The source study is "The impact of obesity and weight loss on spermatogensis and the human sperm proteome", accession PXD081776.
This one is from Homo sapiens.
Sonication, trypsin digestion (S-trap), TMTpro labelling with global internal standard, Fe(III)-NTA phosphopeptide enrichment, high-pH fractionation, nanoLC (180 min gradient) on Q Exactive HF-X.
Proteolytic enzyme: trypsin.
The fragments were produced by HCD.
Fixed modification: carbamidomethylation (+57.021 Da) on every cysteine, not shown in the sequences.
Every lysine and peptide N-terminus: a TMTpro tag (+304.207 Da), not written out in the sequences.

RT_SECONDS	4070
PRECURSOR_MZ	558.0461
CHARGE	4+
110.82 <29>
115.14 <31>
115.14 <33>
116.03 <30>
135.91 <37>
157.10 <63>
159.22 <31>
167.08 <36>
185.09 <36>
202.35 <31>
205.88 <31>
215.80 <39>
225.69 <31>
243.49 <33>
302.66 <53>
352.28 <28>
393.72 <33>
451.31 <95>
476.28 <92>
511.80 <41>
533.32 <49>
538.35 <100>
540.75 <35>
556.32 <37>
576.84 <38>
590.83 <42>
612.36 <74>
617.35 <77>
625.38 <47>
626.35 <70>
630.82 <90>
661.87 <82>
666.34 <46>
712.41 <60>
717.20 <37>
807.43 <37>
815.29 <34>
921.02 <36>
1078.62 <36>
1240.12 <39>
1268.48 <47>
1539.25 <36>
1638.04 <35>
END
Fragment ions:
- y1 +K, 451.31
- y2 +S, 538.35
- y3 +S, 625.38
- y4 +S, 712.41
- b6-H3PO4++, 476.28
- b7-H3PO4++, 511.80
- b9-H2O++, 630.82
- b10-H3PO4++, 626.35
- b10-H2O++, 666.34
- b11-H3PO4++, 661.87
Peptide candidates:
- VQRPPS(+79.97)AASAAPSSSK	65%
- VQRPPSAAS(+79.97)AAPSSSK	35%
Positional isomers that this scan does not fully resolve.
Protein: Nucleoporin NUP188 (NUP188, Q5SRE5); Protein positions: 1518-1533; Observed mass: 2228.155 Da